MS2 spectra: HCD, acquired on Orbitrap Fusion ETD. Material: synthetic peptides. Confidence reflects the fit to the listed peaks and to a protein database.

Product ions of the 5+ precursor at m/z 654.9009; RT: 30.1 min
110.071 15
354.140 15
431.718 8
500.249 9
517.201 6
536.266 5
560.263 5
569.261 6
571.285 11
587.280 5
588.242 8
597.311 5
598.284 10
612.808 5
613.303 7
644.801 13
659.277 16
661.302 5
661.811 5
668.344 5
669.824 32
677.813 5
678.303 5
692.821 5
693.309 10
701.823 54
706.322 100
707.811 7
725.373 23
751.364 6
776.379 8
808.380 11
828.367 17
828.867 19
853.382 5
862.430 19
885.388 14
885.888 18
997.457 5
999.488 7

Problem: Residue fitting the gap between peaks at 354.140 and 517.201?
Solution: The two peaks differ by 163.061; this matches tyrosine (Y), residue mass 163.063.

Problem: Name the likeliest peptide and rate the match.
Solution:
- SEHYAAPQLHGYGPM[Oxidation]NVNM[Oxidation]AAHHGAGAFFR | confident

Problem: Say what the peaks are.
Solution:
b(13)++	706.322
y(13)++	701.823
y(13)-CH4SO++	669.824
y(7)	725.373
b(15)++ isotope	828.867
y(8)	862.430
b(16)++ isotope	885.888
b(15)++	828.367
b(6)	659.277
H immonium	110.071
b(3)	354.140
b(16)++	885.388
y(12)++	644.801
y(11)++	571.285
y(15)++	808.380
y(13)-NH3++	693.309
y(9)++	500.249
y(8)++	431.718
y(15)-CH4SO++	776.379
b(5)	588.242
y(9)	999.488
y(12)-CH4SO++ isotope	613.303
b(4)	517.201
y(14)++	751.364
y(12)-CH4SO++	612.808
b(12)++	677.813
b(11)-H2O++	587.280
y(5)	597.311
y(6)	668.344
b(12)++ isotope	678.303